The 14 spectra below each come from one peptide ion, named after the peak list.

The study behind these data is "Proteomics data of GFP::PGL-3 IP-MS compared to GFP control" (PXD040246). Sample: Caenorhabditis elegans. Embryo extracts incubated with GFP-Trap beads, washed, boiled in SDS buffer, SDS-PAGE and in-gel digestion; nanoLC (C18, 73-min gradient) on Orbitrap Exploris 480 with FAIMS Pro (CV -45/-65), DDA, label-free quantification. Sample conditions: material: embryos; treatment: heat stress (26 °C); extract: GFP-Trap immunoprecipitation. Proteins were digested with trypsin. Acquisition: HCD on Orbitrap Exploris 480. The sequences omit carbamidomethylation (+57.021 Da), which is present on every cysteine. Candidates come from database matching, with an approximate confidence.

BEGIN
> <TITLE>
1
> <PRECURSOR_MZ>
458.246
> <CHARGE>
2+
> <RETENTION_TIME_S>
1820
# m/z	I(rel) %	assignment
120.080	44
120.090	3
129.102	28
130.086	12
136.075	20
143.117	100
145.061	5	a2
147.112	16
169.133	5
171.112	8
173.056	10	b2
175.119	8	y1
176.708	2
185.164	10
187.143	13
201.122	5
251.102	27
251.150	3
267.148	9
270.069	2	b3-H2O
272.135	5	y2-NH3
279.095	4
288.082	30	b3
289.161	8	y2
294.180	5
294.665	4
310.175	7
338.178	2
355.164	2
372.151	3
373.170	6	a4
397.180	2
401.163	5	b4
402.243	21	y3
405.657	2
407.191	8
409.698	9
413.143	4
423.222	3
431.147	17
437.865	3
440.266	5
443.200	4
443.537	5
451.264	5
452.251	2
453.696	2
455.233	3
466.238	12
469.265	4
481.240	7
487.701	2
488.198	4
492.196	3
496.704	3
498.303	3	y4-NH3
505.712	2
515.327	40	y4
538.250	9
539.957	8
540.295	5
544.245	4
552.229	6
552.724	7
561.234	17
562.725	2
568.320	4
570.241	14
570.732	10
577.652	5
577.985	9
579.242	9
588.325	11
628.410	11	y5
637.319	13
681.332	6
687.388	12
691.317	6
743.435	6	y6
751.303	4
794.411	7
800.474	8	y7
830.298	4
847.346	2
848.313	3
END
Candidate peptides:
#1 DGDILLNR, 0.99
Mods: none; Formula: C38H66N12O14; Matched intensity: 21%

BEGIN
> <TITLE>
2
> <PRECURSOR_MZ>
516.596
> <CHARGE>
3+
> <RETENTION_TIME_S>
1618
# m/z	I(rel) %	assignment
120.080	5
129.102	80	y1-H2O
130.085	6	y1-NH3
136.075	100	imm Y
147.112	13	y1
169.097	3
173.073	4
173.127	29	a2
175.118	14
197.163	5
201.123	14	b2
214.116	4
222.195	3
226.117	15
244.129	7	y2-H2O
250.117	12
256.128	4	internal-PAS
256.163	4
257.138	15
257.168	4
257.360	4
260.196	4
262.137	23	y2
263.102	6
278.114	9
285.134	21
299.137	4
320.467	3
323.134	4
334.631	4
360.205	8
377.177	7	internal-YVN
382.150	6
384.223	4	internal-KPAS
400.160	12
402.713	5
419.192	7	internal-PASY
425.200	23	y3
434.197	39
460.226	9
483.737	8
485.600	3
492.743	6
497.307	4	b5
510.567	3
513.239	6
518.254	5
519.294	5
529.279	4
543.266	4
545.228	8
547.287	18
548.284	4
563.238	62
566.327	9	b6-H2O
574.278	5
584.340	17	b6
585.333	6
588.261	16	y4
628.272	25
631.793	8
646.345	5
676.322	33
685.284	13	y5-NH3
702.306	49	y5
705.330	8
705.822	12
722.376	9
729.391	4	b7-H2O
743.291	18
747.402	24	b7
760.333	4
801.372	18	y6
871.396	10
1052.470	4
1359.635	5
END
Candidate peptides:
#1 TVKPASYVNYYDK, 0.99
Mods: none; Formula: C72H106N16O22; Matched intensity: 48%

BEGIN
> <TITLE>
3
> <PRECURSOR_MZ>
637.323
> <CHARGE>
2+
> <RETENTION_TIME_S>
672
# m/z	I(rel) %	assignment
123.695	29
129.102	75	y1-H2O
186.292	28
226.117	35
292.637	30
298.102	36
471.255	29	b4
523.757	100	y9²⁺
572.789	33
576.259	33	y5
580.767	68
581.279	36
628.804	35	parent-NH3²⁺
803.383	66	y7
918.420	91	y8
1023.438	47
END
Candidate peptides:
#1 INKDNINDAEK, 0.90
Mods: none; Formula: C52H88N16O21; Matched intensity: 56%

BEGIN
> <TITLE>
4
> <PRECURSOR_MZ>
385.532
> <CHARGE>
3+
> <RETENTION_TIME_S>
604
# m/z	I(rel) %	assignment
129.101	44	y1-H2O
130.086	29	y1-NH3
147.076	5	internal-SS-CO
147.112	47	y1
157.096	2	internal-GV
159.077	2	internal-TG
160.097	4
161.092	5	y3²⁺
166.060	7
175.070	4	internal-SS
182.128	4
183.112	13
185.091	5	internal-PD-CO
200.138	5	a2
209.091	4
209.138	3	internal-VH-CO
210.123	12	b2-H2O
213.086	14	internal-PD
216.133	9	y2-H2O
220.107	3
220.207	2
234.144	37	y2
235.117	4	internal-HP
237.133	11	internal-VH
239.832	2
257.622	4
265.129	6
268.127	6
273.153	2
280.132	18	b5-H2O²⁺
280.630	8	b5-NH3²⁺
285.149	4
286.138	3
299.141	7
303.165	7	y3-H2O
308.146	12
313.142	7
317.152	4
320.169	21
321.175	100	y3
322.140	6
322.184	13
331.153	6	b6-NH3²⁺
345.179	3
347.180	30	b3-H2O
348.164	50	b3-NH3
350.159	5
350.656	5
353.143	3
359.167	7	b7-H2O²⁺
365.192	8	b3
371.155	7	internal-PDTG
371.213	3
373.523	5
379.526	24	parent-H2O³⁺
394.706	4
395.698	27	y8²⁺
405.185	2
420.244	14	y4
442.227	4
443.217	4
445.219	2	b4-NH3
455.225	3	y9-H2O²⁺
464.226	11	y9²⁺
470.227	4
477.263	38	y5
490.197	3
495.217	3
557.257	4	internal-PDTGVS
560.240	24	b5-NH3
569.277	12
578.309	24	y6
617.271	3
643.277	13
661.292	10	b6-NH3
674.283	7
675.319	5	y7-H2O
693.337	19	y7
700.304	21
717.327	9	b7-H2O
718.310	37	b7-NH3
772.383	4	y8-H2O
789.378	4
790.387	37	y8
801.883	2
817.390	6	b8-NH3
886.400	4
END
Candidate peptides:
#1 QVHPDTGVSSK, 0.99
Mods: none; Formula: C48H79N15O18; Matched intensity: 76%

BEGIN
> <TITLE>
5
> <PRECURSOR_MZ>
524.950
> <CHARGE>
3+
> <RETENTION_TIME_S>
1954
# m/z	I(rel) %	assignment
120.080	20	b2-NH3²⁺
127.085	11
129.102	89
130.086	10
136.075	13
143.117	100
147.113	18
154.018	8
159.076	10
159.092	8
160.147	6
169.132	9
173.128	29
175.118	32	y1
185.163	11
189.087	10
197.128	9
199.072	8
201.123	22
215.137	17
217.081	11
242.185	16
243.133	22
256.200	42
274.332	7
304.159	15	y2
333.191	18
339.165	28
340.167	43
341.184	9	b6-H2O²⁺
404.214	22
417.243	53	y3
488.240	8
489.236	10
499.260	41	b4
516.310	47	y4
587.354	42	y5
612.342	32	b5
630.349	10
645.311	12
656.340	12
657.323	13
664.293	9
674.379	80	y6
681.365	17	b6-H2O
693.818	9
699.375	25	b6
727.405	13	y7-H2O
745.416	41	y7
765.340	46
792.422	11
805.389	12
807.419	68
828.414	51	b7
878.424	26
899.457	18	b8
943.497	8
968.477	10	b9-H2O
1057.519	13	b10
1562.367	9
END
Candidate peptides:
#1 VRNELSEASAVIER, 0.99
Mods: none; Formula: C65H113N21O24; Matched intensity: 39%

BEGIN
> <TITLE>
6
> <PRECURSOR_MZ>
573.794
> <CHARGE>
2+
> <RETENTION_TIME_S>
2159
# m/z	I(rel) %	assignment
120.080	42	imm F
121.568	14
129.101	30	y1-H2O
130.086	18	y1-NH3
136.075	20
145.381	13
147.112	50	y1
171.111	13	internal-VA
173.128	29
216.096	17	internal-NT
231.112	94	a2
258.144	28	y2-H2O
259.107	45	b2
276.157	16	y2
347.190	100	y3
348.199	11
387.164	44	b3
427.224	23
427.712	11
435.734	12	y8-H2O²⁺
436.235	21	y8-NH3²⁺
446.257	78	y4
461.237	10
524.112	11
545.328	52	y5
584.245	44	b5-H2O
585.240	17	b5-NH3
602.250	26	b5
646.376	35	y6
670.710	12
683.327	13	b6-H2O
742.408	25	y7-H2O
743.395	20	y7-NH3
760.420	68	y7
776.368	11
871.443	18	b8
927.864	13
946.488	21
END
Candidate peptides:
#1 (-17.03)-QFQNTVVAEK, 0.99
Mods: cyclisation to pyroglutamate on the N-terminus; Formula: C51H79N13O17; Matched intensity: 82%

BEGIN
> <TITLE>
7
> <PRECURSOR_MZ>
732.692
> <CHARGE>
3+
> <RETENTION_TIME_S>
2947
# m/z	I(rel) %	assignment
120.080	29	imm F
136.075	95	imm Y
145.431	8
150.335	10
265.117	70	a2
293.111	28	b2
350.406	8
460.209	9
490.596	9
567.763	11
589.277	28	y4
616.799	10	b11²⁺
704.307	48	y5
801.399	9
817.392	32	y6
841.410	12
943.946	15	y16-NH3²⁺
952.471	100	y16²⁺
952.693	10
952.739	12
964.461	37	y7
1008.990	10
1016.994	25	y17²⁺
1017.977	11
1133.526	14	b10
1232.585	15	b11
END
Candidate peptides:
#1 YESTDRPGINVFIDNWNR, 0.90
Mods: none; Formula: C97H142N28O31; Matched intensity: 82%

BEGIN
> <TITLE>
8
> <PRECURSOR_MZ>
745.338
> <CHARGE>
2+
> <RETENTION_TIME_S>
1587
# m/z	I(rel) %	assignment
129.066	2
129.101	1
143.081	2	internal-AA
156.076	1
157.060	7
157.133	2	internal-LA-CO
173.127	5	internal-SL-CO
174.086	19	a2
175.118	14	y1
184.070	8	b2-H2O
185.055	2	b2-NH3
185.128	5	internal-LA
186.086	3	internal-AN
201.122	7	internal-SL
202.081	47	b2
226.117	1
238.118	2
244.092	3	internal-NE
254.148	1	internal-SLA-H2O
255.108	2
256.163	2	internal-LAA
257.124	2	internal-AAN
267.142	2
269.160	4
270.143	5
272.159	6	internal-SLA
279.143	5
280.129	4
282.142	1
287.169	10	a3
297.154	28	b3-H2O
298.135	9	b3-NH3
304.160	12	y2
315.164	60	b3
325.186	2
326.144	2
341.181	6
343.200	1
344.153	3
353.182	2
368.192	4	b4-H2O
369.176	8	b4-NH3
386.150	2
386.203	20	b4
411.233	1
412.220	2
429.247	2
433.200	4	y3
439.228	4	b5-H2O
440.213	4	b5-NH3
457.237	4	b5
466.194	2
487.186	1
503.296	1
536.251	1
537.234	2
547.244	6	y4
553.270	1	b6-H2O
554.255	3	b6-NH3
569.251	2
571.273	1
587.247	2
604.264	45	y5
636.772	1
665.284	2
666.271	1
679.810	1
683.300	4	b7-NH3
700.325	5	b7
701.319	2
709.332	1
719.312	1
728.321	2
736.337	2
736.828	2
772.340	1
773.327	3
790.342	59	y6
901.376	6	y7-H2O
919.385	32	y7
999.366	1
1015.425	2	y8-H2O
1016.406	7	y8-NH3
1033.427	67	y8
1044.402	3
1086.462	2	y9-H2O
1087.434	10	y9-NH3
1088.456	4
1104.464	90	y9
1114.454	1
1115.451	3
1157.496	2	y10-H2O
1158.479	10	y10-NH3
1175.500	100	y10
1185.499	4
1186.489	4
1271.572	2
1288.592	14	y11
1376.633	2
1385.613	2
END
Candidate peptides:
#1 NSLAANEWGNEER, 0.99
Mods: none; Formula: C61H92N20O24; Matched intensity: 86%

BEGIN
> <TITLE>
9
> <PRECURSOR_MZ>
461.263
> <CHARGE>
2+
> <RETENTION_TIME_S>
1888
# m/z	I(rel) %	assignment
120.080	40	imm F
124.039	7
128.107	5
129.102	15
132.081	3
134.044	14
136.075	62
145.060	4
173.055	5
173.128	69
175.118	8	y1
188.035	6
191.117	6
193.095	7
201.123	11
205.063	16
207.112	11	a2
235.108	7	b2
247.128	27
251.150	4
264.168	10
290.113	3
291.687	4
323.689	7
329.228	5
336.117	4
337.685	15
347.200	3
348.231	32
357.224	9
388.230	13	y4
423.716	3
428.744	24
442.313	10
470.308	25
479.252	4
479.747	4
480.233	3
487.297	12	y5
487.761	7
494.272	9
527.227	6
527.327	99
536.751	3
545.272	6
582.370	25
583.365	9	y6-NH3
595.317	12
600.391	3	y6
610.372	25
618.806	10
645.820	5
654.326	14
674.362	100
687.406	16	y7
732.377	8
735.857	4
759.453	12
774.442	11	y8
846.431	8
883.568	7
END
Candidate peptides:
#1 FSSLVGGVR, 0.90
Mods: none; Formula: C41H68N12O12; Matched intensity: 14%

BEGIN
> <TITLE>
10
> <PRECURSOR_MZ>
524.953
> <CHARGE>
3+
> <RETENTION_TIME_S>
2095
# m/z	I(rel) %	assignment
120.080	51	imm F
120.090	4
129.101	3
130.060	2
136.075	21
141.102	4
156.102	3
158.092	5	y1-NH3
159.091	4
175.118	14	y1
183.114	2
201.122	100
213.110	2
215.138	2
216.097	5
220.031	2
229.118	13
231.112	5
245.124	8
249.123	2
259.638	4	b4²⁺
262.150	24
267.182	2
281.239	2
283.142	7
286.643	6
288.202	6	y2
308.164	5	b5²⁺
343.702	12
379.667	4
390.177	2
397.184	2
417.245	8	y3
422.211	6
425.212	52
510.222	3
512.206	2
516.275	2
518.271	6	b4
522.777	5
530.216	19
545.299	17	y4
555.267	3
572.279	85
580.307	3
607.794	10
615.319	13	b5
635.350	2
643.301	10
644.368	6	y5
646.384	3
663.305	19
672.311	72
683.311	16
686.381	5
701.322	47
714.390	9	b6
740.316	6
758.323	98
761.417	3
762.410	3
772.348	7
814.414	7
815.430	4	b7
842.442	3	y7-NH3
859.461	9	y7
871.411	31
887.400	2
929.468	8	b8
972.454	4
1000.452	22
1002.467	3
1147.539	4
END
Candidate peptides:
#1 VFRDPVTNVQELR, 0.99
Mods: none; Formula: C69H113N21O21; Matched intensity: 17%

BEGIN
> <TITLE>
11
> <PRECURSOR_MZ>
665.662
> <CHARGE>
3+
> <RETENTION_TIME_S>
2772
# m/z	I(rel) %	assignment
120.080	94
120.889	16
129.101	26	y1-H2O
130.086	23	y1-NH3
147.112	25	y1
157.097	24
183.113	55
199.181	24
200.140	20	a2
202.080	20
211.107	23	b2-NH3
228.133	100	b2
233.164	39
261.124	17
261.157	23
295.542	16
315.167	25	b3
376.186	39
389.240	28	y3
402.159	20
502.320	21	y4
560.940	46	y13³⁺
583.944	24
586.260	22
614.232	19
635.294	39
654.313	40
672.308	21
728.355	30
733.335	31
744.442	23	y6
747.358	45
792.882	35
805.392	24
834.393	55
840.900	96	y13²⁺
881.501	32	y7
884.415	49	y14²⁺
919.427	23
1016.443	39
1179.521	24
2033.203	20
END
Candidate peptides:
#1 LNSPEEEEWHEILLEK, 0.90
Mods: none; Formula: C89H135N21O31; Matched intensity: 38%

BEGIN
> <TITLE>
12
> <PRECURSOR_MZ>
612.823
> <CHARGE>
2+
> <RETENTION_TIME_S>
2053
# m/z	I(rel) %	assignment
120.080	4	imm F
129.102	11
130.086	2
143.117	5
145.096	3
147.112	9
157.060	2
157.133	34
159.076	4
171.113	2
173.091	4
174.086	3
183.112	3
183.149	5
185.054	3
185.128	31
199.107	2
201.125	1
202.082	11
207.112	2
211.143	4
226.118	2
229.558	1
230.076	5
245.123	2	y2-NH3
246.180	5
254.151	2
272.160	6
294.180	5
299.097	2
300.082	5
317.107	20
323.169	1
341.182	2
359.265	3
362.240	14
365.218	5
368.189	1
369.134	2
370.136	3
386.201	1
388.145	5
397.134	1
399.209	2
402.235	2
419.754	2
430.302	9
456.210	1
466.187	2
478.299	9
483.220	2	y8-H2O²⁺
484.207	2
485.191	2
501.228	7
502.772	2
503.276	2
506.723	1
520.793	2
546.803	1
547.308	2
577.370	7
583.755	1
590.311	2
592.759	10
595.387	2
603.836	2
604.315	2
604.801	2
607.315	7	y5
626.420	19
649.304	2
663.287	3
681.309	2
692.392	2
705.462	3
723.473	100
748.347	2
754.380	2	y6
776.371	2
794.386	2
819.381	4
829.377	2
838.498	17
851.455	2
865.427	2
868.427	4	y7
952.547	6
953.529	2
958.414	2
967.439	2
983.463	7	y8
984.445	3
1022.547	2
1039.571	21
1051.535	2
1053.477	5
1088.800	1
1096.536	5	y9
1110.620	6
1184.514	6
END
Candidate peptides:
#1 KLDNFPTFSR, 0.90
Mods: none; Formula: C56H85N15O16; Matched intensity: 6%

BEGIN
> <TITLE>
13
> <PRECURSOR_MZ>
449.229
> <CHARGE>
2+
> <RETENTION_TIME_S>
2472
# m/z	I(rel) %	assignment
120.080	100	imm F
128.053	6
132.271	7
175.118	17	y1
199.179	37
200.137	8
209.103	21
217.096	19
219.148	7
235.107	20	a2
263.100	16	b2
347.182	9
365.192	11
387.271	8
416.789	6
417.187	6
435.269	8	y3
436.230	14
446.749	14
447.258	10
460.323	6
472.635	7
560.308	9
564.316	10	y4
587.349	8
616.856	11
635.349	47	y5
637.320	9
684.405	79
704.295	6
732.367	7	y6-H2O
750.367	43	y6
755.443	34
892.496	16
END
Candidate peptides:
#1 FDAELFR, 0.99
Mods: none; Formula: C42H60N10O12; Matched intensity: 42%

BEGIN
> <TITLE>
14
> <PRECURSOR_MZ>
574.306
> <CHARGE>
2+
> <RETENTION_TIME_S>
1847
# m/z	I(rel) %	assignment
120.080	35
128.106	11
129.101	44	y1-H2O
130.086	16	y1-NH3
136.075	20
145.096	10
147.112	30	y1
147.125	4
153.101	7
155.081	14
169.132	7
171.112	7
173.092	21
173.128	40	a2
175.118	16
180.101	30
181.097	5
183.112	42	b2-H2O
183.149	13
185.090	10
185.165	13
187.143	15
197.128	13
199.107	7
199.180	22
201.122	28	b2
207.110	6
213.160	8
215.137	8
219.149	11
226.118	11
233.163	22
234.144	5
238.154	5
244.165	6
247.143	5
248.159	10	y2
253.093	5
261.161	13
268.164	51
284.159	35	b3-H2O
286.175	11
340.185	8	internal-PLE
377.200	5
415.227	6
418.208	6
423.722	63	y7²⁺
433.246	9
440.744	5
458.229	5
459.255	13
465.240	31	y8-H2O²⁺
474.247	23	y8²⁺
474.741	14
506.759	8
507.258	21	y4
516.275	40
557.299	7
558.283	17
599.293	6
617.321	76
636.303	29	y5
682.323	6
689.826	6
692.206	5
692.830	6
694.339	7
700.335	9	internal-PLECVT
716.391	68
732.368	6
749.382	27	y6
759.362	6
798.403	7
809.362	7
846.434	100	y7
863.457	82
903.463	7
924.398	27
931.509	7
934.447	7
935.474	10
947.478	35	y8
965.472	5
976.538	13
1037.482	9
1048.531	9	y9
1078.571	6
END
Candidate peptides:
#1 VTTPLECVTK, 0.99
Mods: only the fixed ones; Formula: C49H86N12O17S; Matched intensity: 38%